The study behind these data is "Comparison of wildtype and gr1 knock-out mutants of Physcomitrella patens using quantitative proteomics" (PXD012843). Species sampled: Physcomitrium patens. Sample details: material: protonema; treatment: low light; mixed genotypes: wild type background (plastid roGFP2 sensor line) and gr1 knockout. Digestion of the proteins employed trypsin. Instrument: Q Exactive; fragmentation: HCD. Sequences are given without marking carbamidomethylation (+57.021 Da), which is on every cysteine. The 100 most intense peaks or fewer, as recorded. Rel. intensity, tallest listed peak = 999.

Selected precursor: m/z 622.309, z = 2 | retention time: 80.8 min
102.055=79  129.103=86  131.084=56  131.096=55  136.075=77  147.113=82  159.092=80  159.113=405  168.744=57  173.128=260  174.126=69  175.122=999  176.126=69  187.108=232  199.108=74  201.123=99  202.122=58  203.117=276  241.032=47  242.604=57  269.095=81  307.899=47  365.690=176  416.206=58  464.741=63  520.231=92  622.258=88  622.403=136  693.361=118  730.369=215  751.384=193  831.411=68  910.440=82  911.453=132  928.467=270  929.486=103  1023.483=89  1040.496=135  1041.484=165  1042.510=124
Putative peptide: SVEPTPLDTER, probability 90%
Modifications: none; Chemical formula: C52H86N14O21; Calculated mass: 1242.6092 Da; Share of listed intensity explained: 54%; Bonds covered: 6 of 10; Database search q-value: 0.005; From protein: Protein disulfide-isomerase (LOC112275022, A0A2K1IN50); Taxon: Physcomitrium patens; Neutral mass: 1242.603 Da; Order not fixed by the main ion series: S1-V2, P6-L7, D8-E10
Interpreted peaks: y1 175.122 | a2 159.113 | y8 928.467 | b2 187.108 | y6 730.369 | y6++ 365.690 | y9-NH3 1040.496 | y8-NH3 911.453 | y4 520.231 | imm. E 102.055 | int PT 199.108 | y1 13C 176.126 | y7 831.411 | y8++ 464.741 | y7++ 416.206